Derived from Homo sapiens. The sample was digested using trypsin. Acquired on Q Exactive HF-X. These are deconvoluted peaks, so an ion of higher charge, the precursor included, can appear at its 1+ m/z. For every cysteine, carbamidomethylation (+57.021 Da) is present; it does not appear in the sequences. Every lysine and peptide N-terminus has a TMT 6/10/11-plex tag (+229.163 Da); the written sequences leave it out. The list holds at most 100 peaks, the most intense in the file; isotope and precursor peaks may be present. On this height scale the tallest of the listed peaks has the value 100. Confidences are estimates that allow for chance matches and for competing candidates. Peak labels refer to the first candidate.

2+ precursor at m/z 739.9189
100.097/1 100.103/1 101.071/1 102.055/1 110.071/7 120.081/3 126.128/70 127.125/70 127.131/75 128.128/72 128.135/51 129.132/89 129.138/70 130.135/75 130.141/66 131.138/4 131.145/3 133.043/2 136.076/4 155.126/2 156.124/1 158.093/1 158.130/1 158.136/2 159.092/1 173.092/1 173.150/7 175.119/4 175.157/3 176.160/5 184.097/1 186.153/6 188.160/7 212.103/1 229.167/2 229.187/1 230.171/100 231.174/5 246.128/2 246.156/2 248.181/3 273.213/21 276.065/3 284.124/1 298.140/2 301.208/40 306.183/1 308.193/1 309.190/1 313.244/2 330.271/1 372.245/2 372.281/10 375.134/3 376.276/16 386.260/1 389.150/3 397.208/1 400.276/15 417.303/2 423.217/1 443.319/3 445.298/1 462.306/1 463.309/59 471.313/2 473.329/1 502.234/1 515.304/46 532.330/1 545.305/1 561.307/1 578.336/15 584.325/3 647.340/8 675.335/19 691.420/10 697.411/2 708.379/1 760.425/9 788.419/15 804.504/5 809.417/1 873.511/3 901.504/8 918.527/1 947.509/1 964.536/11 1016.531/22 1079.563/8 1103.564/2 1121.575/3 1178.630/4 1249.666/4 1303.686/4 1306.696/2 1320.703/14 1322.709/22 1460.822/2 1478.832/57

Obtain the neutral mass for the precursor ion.
A neutral mass of 1477.823 Da follows from (m/z − 1.00728) × 2.

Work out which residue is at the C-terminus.
K (lysine).

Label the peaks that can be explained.
126.128 reporter; 127.125 reporter; 127.131 reporter; 128.128 reporter; 128.135 reporter; 129.132 reporter; 129.138 reporter; 130.135 reporter; 130.141 reporter; 131.138 reporter; 131.145 reporter; 133.043 imm. C(cam); 230.171 whole tag; 231.174 whole tag isotope; 273.213 a1; 276.065 internal DC; 301.208 b1; 372.281 a2; 375.134 internal VDC; 376.276 y1; 389.150 internal DCL; 400.276 b2; 445.298 y2-18; 463.309 y2; 502.234 internal DCLL; 515.304 b3; 561.307 y3-17; 578.336 y3; 647.340 a4; 675.335 b4; 691.420 y4; 760.425 a5; 788.419 b5; 804.504 y5; 873.511 a6; 901.504 b6; 947.509 y6-17; 964.536 y6; 1016.531 b7; 1079.563 y7; 1103.564 b8; 1178.630 y8; 1478.832 precursor

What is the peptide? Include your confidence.
- AVDCLLDSK: 99%

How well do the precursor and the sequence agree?
Error +1.1 ppm vs. calculated m/z 739.9181.

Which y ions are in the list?
y1, y2, y3, y4, y5, y6, y7 and y8.

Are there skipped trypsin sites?
The peptide contains none.

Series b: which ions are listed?
b1, b2, b3, b4, b5, b6, b7 and b8.